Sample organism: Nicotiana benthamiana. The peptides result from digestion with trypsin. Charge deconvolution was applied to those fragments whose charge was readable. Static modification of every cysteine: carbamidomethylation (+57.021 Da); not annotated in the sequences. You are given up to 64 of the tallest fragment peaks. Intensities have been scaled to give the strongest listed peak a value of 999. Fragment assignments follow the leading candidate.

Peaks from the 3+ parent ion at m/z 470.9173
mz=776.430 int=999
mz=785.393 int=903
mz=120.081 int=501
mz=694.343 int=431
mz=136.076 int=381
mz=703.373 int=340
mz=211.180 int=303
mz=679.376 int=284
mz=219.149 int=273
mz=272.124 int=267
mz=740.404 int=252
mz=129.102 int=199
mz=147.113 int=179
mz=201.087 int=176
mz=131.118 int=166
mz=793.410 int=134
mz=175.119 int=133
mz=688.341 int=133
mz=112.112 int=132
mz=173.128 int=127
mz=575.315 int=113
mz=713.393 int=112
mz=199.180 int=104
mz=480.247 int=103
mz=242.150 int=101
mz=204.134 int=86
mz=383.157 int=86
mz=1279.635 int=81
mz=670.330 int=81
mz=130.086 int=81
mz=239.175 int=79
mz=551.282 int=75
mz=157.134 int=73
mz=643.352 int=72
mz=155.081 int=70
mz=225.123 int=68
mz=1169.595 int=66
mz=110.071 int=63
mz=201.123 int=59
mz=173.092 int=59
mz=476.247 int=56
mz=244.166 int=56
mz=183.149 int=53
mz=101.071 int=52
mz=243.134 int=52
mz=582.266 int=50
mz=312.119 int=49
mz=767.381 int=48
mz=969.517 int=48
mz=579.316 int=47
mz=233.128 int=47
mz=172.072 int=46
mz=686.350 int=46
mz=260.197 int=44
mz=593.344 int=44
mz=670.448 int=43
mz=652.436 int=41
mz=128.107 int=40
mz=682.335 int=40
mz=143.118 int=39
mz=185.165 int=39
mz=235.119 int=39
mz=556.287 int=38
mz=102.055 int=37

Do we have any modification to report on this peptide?
None.

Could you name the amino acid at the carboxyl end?
K = lysine.

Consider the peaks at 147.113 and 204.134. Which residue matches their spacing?
A difference of 57.021 is observed; it matches glycine (G), residue mass 57.021.

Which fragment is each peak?
y1 +K = 147.113, y2 +G = 204.134, y4 +FE = 480.247, y5 +A = 551.282, y6 +H = 688.341, y7 +P = 785.393, y9 +AI = 969.517, y11 +AE = 1169.595, b2 +IQ = 242.150, y1-H2O = 129.102, y1-NH3 = 130.086, y6-H2O = 670.330, y7-H2O = 767.381, y12-H2O = 1279.635, b2-NH3 = 225.123, int. AEA = 272.124, int. PHAFE = 582.266, imm(Q) = 101.071, imm(E) = 102.055, imm(H) = 110.071, imm(F) = 120.081

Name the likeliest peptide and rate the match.
IQAEAIPHAFEGK (99%)

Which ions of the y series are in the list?
y1, y2, y4, y5, y6, y7, y9 and y11.

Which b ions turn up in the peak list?
b2.

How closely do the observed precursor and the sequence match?
Computed m/z 470.9174, giving -0.2 ppm error.

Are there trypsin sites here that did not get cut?
None present.